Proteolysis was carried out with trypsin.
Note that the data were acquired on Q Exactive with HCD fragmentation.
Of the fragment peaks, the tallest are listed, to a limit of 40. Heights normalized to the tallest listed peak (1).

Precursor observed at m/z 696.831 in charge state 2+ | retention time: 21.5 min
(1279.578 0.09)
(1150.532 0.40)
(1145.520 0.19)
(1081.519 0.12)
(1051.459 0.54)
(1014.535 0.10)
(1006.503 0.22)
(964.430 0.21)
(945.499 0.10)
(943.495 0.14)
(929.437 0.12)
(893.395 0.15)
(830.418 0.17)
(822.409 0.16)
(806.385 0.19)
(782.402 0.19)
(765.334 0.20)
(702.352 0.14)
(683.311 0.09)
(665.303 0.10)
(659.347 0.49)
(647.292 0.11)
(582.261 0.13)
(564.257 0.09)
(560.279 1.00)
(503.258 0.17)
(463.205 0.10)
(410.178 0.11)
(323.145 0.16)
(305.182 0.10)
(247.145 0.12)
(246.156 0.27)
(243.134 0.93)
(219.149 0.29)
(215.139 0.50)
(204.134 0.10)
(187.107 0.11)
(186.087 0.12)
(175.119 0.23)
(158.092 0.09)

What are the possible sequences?
IEVSAQNC[Carbamidomethyl]WTGK (confidence 99%)

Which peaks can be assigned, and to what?
b2 243.134 | y9 1051.459 | a2 215.139 | y10 1150.532 | y8 964.430 | y6 765.334 | y7 893.395 | y2-NH3 187.107 | y2 204.134 | y3 305.182 | y11 1279.578